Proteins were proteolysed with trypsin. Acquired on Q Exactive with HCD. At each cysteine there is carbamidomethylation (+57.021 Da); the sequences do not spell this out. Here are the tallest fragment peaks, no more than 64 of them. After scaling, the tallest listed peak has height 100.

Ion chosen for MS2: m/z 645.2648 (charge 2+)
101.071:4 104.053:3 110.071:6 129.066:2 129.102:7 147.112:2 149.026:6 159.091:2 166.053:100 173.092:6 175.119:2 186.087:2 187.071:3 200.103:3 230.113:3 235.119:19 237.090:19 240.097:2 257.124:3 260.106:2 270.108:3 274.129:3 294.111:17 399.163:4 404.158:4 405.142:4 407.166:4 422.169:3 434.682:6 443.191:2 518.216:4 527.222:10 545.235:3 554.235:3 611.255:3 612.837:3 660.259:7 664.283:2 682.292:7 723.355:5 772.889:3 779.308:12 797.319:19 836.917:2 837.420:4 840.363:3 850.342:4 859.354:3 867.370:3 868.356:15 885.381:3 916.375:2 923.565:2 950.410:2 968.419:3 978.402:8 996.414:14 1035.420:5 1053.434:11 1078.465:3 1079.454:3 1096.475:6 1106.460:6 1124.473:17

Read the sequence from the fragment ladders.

Precursor (2+) at m/z 645.2648: neutral mass 1288.515 Da.

y-ion ladder, read starting at the C-terminus, from H2O plus a proton (19.018):
y1 166.053: +147.035 = M(+15.99)
y2 237.090: +71.037 = A
y3 294.111: +57.021 = G
y4 422.169: +128.058 = Q
Final y -> MH+: 867.35 = an unresolved gap

b series read N-terminus first; origin at a proton (1.007):
b2 235.119: +234.112 = a gap (could be A + Y, or F + S, or H + P, in either order)
b4 407.166: +172.047 = a gap (could be D + G, in either order)
b5 554.235: +147.069 = F
b6 611.255: +57.020 = G
b7 682.292: +71.037 = A
b8 797.319: +115.027 = D
b9 868.356: +71.037 = A
b10 996.414: +128.058 = Q
b11 1053.434: +57.020 = G
b12 1124.473: +71.039 = A
MH+ - H2O - last b ion: 147.04 = M(+15.99)

These singly charged ions give only part of the sequence: {234.112}{172.047}FGADAQGAM[Oxidation].

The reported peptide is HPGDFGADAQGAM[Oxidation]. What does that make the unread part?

HP accounts for the 234.112 gap (calc. 234.112).
GD accounts for the 172.047 gap (calc. 172.048).
Peptide mass: 1288.514 Da (calculated).

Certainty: very high
Peak annotations: 166.053 y1; 235.119 b2; 797.319 b8; 237.090 y2; 294.111 y3; 1124.473 b12; 868.356 b9; 996.414 b10; 779.308 b8-H2O; 1053.434 b11; 527.222 b11^2+; 978.402 b10-H2O; 682.292 b7; 110.071 imm H; 1106.460 b12-H2O; 434.682 b9^2+; 173.092 y2-CH4SO; 1096.475 a12; 1035.420 b11-H2O; 518.216 b11-H2O^2+; 101.071 imm Q; 850.342 b9-H2O; 405.142 y4-NH3; 407.166 b4; 404.158 y4-H2O; 399.163 b8^2+; 840.363 a9; 554.235 b5; 274.129 b3-H2O; 611.255 b6; 230.113 y3-CH4SO; 545.235 PGDFGA internal; 257.124 AQG internal; 422.169 y4; 104.053 imm M; 187.071 AD internal; 270.108 PGD internal; 968.419 a10; 200.103 AQ internal; 186.087 QG internal; 664.283 b7-H2O; 129.066 GA internal